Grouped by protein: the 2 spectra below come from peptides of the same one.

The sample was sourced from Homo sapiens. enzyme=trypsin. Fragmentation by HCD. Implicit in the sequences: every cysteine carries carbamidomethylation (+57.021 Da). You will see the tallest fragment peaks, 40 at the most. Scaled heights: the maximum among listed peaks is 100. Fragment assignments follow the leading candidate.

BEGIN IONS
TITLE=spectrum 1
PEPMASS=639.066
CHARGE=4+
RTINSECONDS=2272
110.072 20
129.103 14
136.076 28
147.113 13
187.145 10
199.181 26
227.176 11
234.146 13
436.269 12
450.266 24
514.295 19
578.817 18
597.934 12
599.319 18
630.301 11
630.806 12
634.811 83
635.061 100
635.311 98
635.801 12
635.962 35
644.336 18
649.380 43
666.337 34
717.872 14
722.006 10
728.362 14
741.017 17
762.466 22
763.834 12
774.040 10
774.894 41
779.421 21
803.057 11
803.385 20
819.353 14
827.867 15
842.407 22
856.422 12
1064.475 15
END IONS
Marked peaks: 147.113 y1; 234.146 y2; 599.319 y5; 728.362 y6; 842.407 y7; 763.834 y12^2+; 827.867 y13^2+; 597.934 y14^3+; 649.380 b5; 762.466 b6; 450.266 b7^2+; 514.295 b8^2+; 578.817 b9^2+; 644.336 b10^2+; 717.872 b11^2+; 774.894 b12^2+; 856.422 b13^2+; 741.017 b17^3+; 774.040 b18^3+; 803.057 b19^3+; 129.103 y1-H2O; 819.353 y13-NH3^2+; 634.811 precursor-NH3^4+; 199.181 II-CO internal; 227.176 II internal; 110.072 imm H; 136.076 imm Y; 635.061 precursor-NH3^4+ M+1; 635.311 precursor-NH3^4+ M+2; 803.385 b19^3+ M+1
First choice: HRIIEIHQEMFNYNEHEVSK (near certain, 99%)

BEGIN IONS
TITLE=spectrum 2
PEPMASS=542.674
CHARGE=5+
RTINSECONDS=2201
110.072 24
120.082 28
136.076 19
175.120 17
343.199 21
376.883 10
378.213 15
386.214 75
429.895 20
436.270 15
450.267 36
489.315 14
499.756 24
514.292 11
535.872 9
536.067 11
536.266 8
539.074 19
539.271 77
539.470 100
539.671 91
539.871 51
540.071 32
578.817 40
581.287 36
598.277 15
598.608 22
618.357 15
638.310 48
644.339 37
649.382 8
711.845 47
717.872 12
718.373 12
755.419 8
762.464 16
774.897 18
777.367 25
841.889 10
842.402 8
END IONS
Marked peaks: 175.120 y1; 489.315 y4; 618.357 y5; 755.419 y6; 378.213 y6^2+; 499.756 y8^2+; 581.287 y9^2+; 638.310 y10^2+; 711.845 y11^2+; 777.367 y12^2+; 841.889 y13^2+; 649.382 b5; 762.464 b6; 450.267 b7^2+; 514.292 b8^2+; 343.199 b8^3+; 578.817 b9^2+; 386.214 b9^3+; 644.339 b10^2+; 429.895 b10^3+; 717.872 b11^2+; 774.897 b12^2+; 539.074 precursor-H2O^5+; 539.271 precursor-NH3^5+; 110.072 imm H; 120.082 imm F; 136.076 imm Y; 539.470 precursor-NH3^5+ M+1; 539.671 precursor-NH3^5+ M+2; 539.871 precursor-NH3^5+ M+3; 718.373 b11^2+ M+1
First choice: HRIIEIHQEMFNYNEHEVSKR (near certain, 99%)

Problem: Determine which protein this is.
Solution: Pre-mRNA-processing factor 39 (PRPF39, Q86UA1).

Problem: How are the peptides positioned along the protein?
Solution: HRIIEIHQEMFNYNEHEVSK (311-330), HRIIEIHQEMFNYNEHEVSKR (311-331).

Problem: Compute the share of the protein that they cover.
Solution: Sequence coverage: 21/669 residues, 3%.